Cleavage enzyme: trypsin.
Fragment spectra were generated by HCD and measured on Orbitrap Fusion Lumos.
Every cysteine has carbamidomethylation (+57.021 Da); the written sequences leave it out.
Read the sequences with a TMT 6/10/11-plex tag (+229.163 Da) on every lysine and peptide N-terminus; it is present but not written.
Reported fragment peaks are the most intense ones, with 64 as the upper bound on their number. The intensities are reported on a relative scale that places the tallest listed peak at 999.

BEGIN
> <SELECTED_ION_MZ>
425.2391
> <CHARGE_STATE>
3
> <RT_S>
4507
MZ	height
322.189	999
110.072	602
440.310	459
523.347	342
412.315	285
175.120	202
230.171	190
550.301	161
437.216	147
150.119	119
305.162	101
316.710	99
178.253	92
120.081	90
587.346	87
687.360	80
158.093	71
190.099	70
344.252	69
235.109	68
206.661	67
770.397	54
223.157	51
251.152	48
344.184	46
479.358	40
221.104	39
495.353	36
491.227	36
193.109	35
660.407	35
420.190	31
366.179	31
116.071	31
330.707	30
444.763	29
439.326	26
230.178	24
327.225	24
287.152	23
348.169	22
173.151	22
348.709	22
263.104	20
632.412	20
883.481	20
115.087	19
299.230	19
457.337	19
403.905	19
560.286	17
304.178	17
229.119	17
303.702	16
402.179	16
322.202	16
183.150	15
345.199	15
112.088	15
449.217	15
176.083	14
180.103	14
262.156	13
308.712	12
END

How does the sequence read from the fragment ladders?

The precursor at m/z 425.2391, charge 3+, has a neutral mass of 1272.695 Da.

Reading from the C-terminal end, the y series starts at water plus a proton (19.018):
y1 175.120: +156.102 = R
y2 322.189: +147.069 = F
y3 437.216: +115.027 = D
y4 550.301: +113.085 = L/I
y5 687.360: +137.059 = H
End of the y ladder to MH+: 586.34 = an unresolved gap

From a start of one proton (1.007), the b ions read from the N-terminal end:
b1 327.225: +326.218 = P with the terminal +229.16
b2 440.310: +113.085 = L/I
b3 587.346: +147.036 = M(+15.99)

It matches PIM[Oxidation]HLDFR, which is 1272.685 Da by calculation. Note that the steps do not separate L from I.

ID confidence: high
Annotation: 175.120 [y1] | 322.189 [y2] | 437.216 [y3] | 550.301 [y4] | 687.360 [y5] | 344.184 [y5^2] | 327.225 [b1] | 440.310 [b2] | 587.346 [b3] | 158.093 [y1-17] | 304.178 [y2-18] | 305.162 [y2-17] | 420.190 [y3-17] | 770.397 [y6-64] | 883.481 [y7-64] | 523.347 [b3-64] | 660.407 [b4-64] | 299.230 [a1] | 412.315 [a2] | 403.905 [precursor-64^3] | 223.157 [int HL-28] | 229.119 [int LD] | 235.109 [int DF-28] | 251.152 [int HL] | 263.104 [int DF] | 366.179 [int HLD] | 110.072 [imm H] | 112.088 [imm R-17] | 120.081 [imm F] | 230.171 [tag ion]